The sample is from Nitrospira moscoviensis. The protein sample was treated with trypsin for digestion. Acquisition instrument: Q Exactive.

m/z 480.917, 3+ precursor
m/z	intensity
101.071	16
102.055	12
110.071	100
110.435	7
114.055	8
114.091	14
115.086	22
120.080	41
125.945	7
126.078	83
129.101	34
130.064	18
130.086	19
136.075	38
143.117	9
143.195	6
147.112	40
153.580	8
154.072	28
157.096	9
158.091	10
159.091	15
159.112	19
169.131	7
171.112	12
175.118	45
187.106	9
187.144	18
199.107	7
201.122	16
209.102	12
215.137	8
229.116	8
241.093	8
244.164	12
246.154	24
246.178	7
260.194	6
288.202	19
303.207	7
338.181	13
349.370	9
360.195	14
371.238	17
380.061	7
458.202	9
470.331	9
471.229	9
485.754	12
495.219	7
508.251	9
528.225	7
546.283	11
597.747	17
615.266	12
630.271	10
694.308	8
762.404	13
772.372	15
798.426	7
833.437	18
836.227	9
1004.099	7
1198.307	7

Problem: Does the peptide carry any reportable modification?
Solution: No modification to report.

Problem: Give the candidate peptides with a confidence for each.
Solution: IDELHAAGWTTVK
Reliability: secure

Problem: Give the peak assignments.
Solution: 110.071 is H immonium | 147.112 is y(1) | 129.101 is y(1)-H2O | 130.086 is y(1)-NH3 | 833.437 is y(8) | 201.122 is a(2) | 159.091 is W immonium | 762.404 is y(7) | 485.754 is y(9)^2 | 102.055 is E immonium | 229.116 is b(2) | 246.178 is y(2)

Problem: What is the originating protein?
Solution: Uncharacterized protein (NITMOv2_1458, A0A0K2GAB3), residues 226 to 238.

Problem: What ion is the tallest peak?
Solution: Peak at m/z 110.071, assigned H immonium: the immonium ion of histidine.

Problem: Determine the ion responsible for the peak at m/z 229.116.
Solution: At m/z 229.116: b(2), corresponding to the first 2 residues (ID), charge 1+.

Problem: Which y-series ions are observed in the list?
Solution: y1, y2, y7, y8 and y9.